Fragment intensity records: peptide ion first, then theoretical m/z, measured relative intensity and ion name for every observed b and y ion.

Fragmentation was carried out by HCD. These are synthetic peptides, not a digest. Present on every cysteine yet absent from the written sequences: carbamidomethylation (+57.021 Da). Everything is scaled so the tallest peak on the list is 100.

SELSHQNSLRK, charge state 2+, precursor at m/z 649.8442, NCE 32
147.113 30 y1
217.082 84 b2
303.214 16 y2
330.166 24 b3
416.298 12 y3
417.198 9 b4
441.749 86 y7++
485.265 92 y8++
503.330 18 y4
541.807 100 y9++
554.257 24 b5
576.791 27 b10++
606.328 12 y10++
617.373 56 y5
682.315 20 b6
745.432 87 y6
882.490 57 y7
969.522 81 y8
996.474 10 b9
1082.607 23 y9

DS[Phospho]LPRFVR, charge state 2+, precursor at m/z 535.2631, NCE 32
175.119 100 y1
274.187 4 y2
337.708 71 y5++
394.250 45 y6++
421.256 21 y3
674.410 13 y5

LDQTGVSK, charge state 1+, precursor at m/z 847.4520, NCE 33
147.113 12 y1
229.118 21 b2
234.145 78 y2
333.213 35 y3
357.177 46 b3
390.235 100 y4
458.225 22 b4
491.282 86 y5
515.246 53 b5
614.314 29 b6
619.341 61 y6
701.346 10 b7
734.368 29 y7

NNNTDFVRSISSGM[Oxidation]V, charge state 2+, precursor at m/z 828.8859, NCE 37
229.093 100 b2
265.122 32 y2
322.143 14 y3
343.136 17 b3
444.184 6 b4
852.424 16 y8
951.493 10 y9
961.449 14 b8
1048.481 12 b9
1098.561 15 y10
1161.565 9 b10
1213.588 8 y11
1248.597 10 b11
1314.636 10 y12

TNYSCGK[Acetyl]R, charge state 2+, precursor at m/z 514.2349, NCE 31
175.119 10 y1
216.098 70 b2
281.642 2 y4++
345.224 3 y2
379.161 8 b3
402.246 25 y3
406.690 6 y6++
466.193 2 b4
562.277 57 y4
649.309 100 y5
812.372 93 y6
926.415 6 y7

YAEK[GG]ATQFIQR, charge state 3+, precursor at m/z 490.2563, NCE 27
175.119 11 y1
208.634 3 y3++
235.108 28 b2
282.169 7 y4++
303.178 30 y2
303.648 1 b4++
339.166 3 b5++
346.198 2 y5++
364.150 5 b3
389.690 8 b6++
396.722 3 y6++
416.262 51 y3
453.719 3 b7++
527.254 3 b8++
553.309 11 y8++
563.330 100 y4
606.288 5 b4
617.831 9 y9++
653.349 11 y10++
677.325 9 b5
691.389 28 y5
778.373 5 b6
792.436 13 y6
863.473 12 y7
906.432 5 b7
1053.500 2 b8

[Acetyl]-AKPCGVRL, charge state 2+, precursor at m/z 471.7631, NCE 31
242.150 2 b2
339.203 1 b3
351.192 23 y6++
406.216 1 b7++
415.239 19 y7++
444.293 4 y4
604.324 9 y5
701.376 100 y6
829.471 1 y7

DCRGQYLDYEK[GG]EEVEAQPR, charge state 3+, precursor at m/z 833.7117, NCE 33
175.119 5 y1
272.172 29 y2
276.065 2 b2
390.658 3 b6++
400.230 11 y3
432.166 5 b3
447.200 2 b7++
471.267 34 y4
489.187 3 b4
504.714 4 b8++
586.245 2 b9++
600.310 64 y5
617.246 19 b5
699.378 53 y6
780.309 27 b6
828.421 78 y7
836.357 2 b12++
893.393 43 b7
957.464 100 y8
1008.420 99 b8
1171.484 21 b9
1199.601 26 y9
1300.526 48 b10
1328.644 10 y10
1491.707 3 y11
1606.734 3 y12

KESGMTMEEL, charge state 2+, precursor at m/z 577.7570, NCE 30
132.102 100 y1
258.145 8 b2
261.145 20 y2
345.177 4 b3
390.187 8 y3
402.198 4 b4
447.688 4 b8++
533.239 30 b5
634.286 50 b6
765.327 66 b7
894.370 100 b8
1023.412 75 b9

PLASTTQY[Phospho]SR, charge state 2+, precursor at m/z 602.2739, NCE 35
175.119 13 y1
211.144 65 b2
262.151 5 y2
282.181 25 b3
367.647 1 y5++
369.213 4 b4
505.181 8 y3
633.239 8 y4
734.287 30 y5
835.335 28 y6
922.367 57 y7
993.404 100 y8
1106.488 27 y9

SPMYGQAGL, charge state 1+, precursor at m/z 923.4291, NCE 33
132.102 7 y1
185.092 58 b2
189.123 17 y2
260.160 23 y3
316.133 100 b3
388.219 10 y4
479.196 60 b4
536.217 30 b5
608.304 10 y6
664.276 40 b6
735.313 26 b7
836.397 20 y8